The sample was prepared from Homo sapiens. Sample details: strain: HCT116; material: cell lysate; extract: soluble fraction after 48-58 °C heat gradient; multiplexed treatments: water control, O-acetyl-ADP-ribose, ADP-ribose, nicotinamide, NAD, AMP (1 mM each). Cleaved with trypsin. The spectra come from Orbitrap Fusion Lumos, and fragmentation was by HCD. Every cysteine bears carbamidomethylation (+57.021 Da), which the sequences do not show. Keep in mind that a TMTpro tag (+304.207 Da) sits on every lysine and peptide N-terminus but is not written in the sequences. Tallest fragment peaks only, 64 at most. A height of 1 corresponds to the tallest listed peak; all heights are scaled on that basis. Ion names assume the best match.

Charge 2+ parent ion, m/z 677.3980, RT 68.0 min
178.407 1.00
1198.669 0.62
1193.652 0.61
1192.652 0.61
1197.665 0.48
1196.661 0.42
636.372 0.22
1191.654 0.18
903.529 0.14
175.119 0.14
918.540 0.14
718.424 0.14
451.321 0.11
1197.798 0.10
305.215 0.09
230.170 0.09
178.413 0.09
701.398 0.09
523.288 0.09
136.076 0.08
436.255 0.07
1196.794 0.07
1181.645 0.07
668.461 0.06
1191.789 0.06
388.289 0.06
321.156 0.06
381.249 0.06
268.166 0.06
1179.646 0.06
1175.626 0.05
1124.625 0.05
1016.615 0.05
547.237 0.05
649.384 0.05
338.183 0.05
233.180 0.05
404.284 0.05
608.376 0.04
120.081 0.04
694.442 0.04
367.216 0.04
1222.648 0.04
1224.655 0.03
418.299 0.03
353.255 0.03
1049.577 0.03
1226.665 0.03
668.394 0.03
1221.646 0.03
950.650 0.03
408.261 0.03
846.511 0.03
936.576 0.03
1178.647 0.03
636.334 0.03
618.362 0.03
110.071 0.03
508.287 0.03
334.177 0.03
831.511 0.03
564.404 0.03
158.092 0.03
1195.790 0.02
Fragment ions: b3 = 636.372, b6 = 903.529, y1 = 175.119, y8 = 918.540, y6 = 718.424, tag ion = 305.215, y6-NH3 = 701.398, b2 = 523.288, imm Y = 136.076, b1 = 436.255, y2-NH3 = 321.156, int(LPIG) = 381.249, int(PIG) = 268.166, b7 = 1016.615, y2 = 338.183, a3 = 608.376, precursor-H2O 2+ = 668.394, a1 = 408.261, b5 = 846.511, b3-H2O = 618.362, y4 = 508.287, int(GIY) = 334.177, y7 = 831.511, y1-NH3 = 158.092
Candidate: MSLPIGIYR
Chance of being right: 99%
Mods: only the fixed ones
Calculated monoisotopic mass: 1352.7811 Da
Mass error: +0.3 ppm
Share of listed intensity explained: 24%
Cleavages seen: 7 of 8
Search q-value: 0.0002
Protein: Putative monooxygenase p33MONOX (KIAA1191, Q96A73)
Position in protein: 20-28
Taxon: Homo sapiens
Observed mass: 1352.781 Da
Order taken from the database: P4-I5